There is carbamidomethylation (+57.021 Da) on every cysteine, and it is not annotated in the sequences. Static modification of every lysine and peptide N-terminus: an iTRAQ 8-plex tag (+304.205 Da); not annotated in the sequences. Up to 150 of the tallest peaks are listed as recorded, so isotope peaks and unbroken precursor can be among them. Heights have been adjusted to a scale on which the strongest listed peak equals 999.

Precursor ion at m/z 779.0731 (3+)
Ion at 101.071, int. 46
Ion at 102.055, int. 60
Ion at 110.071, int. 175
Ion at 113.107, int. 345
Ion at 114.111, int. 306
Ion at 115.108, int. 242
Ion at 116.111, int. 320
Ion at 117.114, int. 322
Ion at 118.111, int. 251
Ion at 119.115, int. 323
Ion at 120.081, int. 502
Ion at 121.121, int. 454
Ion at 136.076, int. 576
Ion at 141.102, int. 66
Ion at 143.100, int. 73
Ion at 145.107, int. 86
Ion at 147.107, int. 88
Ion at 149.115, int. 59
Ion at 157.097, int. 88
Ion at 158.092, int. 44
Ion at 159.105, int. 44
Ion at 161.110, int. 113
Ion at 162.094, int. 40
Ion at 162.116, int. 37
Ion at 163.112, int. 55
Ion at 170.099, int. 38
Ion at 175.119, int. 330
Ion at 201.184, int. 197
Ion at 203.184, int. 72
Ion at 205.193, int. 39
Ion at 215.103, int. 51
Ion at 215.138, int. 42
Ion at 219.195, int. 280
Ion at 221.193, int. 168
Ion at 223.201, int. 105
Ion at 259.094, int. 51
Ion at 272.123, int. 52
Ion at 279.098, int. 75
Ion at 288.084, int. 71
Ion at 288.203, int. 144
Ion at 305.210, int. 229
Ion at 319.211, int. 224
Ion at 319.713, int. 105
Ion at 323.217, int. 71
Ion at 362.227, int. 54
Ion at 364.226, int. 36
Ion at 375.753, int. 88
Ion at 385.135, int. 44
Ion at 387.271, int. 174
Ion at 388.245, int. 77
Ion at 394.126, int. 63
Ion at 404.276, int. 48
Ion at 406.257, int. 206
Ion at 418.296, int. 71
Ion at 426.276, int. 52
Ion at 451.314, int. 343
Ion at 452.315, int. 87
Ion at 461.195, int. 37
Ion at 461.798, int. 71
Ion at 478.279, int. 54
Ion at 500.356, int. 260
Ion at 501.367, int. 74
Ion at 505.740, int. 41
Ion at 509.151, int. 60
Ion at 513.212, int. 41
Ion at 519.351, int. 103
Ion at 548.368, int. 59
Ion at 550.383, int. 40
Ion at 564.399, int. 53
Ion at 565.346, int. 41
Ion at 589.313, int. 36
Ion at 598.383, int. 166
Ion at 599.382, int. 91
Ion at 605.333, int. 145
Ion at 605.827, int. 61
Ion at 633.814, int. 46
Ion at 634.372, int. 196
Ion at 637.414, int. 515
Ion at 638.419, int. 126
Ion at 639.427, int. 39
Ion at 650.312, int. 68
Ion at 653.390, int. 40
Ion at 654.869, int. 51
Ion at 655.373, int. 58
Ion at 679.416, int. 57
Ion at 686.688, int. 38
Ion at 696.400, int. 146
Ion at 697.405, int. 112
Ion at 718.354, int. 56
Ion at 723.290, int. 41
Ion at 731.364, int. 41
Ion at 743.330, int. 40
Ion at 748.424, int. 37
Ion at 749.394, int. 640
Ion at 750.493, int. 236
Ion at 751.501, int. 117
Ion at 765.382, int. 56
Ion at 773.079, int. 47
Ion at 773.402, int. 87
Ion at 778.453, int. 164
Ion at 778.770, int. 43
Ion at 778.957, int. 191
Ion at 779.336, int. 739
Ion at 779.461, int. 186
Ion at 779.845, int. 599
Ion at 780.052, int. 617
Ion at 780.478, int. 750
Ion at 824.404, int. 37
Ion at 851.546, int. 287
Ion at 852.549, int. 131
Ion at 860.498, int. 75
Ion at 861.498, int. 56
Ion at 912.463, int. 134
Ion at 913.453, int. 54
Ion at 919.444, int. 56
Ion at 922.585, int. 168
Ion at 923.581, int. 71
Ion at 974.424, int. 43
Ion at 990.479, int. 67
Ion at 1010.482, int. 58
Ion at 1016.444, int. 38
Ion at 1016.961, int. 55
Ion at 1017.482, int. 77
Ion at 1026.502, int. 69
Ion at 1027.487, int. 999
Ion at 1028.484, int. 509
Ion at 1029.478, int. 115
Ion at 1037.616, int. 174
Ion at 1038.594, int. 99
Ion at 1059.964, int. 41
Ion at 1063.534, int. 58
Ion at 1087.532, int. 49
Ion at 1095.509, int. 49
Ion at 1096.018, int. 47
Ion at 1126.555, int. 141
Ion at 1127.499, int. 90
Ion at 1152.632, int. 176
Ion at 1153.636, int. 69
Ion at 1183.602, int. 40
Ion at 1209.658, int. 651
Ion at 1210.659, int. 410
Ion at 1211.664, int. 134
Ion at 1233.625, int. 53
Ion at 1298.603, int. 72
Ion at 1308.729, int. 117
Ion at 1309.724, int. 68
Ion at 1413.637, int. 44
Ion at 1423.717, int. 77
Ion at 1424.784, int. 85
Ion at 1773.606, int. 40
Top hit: TLDDYDVGDDATLHLVLR
Match probability: 0.99
Not ruled out: n/a
Calculated mass: 2334.2010 Da
Share of listed intensity explained: 56%
Backbone bonds with an ion: 16 of 17
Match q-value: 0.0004
Precursor neutral mass: 2334.197 Da
Residues the ladder does not order: L2-D3
What each peak is: 110.07 [imm. H]; 113.11 [tag reporter]; 114.11 [tag reporter]; 115.11 [tag reporter]; 116.11 [tag reporter]; 117.11 [tag reporter]; 118.11 [tag reporter]; 119.12 [tag reporter]; 121.12 [tag reporter]; 136.08 [imm. Y]; 157.10 [internal-VG]; 158.09 [y1-NH3]; 175.12 [y1]; 215.10 [internal-DV]; 215.14 [internal-TL]; 272.12 [internal-DVG]; 279.10 [internal-DY]; 288.08 [internal-GDD]; 288.20 [y2]; 305.21 [intact tag]; 319.21 [y5++]; 319.71 [y5++ 13C]; 375.75 [y6++]; 387.27 [y3]; 394.13 [internal-DDY]; 406.26 [b1]; 426.28 [y7++]; 461.80 [y8++]; 500.36 [y4]; 509.15 [internal-DDYD]; 605.33 [y11++]; 634.37 [b3]; 637.41 [y5]; 638.42 [y5 13C]; 639.43 [y5 13C2]; 654.87 [y12++]; 655.37 [y12++ 13C]; 749.39 [b4]; 750.49 [y6]; 751.50 [y6 13C]; 773.08 [precursor-H2O+++]; 773.40 [precursor-NH3+++]; 851.55 [y7]; 852.55 [y7 13C]; 912.46 [b5]; 922.59 [y8]; 923.58 [y8 13C]; 1027.49 [b6]; 1028.48 [b6 13C]; 1037.62 [y9]; 1126.56 [b7]; 1152.63 [y10]; 1153.64 [y10 13C]; 1209.66 [y11]; 1210.66 [y11 13C]; 1211.66 [y11 13C2]; 1298.60 [b9]; 1308.73 [y12]; 1309.72 [y12 13C]; 1413.64 [b10]

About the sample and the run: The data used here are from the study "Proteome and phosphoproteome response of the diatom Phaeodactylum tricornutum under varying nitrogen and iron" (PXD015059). The sample is from Phaeodactylum tricornutum. Recorded for this sample: material: cells. Peptides were generated by digestion with trypsin. The measurements were made on LTQ Orbitrap Velos.